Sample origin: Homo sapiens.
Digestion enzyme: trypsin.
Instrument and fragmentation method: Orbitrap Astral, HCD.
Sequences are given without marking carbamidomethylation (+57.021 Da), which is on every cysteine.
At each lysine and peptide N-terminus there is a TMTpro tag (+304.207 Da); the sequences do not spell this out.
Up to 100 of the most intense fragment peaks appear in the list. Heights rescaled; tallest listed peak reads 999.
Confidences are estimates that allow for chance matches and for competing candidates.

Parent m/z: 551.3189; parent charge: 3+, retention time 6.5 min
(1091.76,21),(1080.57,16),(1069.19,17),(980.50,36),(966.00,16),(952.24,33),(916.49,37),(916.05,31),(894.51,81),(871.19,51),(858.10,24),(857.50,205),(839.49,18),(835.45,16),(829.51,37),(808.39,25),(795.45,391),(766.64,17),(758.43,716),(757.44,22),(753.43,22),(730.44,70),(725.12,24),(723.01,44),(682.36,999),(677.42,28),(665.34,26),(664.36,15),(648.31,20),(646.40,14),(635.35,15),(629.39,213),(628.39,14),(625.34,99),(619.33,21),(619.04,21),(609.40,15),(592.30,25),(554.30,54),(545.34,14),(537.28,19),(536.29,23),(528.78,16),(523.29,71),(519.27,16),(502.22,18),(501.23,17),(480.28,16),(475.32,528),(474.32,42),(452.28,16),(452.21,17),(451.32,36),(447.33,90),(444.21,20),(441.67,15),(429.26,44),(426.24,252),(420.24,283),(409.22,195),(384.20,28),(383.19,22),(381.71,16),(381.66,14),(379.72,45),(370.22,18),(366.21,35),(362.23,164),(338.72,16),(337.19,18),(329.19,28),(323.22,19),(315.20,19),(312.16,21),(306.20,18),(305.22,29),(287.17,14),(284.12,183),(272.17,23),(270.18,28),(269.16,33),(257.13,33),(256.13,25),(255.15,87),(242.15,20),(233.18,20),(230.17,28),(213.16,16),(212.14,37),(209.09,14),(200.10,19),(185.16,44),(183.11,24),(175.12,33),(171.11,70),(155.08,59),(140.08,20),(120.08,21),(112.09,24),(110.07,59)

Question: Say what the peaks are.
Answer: y1 +R (175.12); y2 +P (272.17); y3 +G (329.19); y4 +P (426.24); y5 +Q (554.30); y6 +A (625.34); y7 +G (682.36); y8 +L (795.45); y9 +V (894.51); y11 +GE (1080.57); b1 +G (362.23); b2 +L (475.32); b4 +PG (629.39); b5 +E (758.43); b6 +V (857.50); y2-NH3 (255.15); y3-NH3 (312.16); y4-NH3 (409.22); y5-NH3 (537.28); y7-NH3 (665.34); b6-H2O (839.49); a2 (447.33); a5 (730.44); a6 (829.51); internal PG (155.08); internal LG (171.11); internal VL-CO (185.16); internal AQ (200.10); internal VL (213.16); internal LGA (242.15); internal VLG (270.18); internal PGE (284.12); internal PGEV (383.19); immonium R-NH3 (112.09)

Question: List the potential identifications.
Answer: GLPGEVLGAQPGPR (confident, 99%)

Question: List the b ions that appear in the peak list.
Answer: b1, b2, b4, b5 and b6.

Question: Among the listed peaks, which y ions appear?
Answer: y1, y2, y3, y4, y5, y6, y7, y8, y9 and y11.